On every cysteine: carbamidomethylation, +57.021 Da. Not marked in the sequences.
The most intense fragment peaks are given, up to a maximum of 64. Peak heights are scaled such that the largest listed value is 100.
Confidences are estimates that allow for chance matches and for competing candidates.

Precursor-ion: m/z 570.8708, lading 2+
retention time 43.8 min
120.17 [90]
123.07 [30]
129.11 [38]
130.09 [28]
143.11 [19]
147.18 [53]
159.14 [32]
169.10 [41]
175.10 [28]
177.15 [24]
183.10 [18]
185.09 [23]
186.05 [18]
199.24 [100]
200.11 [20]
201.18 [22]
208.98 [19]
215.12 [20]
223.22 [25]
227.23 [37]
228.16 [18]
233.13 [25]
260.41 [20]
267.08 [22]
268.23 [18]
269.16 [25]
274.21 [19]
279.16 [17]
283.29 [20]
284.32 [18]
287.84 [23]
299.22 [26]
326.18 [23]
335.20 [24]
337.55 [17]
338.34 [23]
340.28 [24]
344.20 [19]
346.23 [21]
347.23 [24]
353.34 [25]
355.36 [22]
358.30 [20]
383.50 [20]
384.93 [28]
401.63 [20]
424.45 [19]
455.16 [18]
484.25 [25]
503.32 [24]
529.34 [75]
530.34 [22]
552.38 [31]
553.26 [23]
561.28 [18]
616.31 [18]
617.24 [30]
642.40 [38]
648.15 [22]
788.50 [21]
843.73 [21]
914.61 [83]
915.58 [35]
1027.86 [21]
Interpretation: LIANLLGVSLK
How sure: secure, 99%
Elemental formula: C53H97N13O14; Monoisotopic mass: 1139.7278 Da; Error: -0.7 ppm; Share of listed intensity explained: 27%; Backbone bonds with an ion: 8 of 10; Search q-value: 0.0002; Protein: Putative phosphatase BU028/BU029 (BU028/BU029, P57140)
Peak assignments:
147.18	y1 +K
260.41	y2 +L
347.23	y3 +S
503.32	y5 +GV
616.31	y6 +L
843.73	y8 +NL
914.61	y9 +A
1027.86	y10 +I
227.23	b2 +LI
129.11	y1-H2O
199.24	a2
915.58	y9 M+1

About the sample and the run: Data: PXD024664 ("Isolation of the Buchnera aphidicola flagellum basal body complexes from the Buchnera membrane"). The sample was obtained from Buchnera aphidicola str. APS (Acyrthosiphon pisum). Tests a procedure to isolate flagellum basal body complexes from the membrane of the aphid endosymbiont Buchnera aphidicola. Samples were taken at five successive purification steps (lysate, pH 10, first spin, third spin, final pellet) and analysed by proteomics to follow the enrichment of flagellum-related proteins. The sample: strain: APS (symbiont of Acyrthosiphon pisum); material: Buchnera cells isolated from pea aphids; host: Acyrthosiphon pisum line LSR1, 4th instar. For digestion, trypsin was used. Acquisition was done on Orbitrap Fusion. Fragment masses are of low resolution, good to about 0.5 m/z.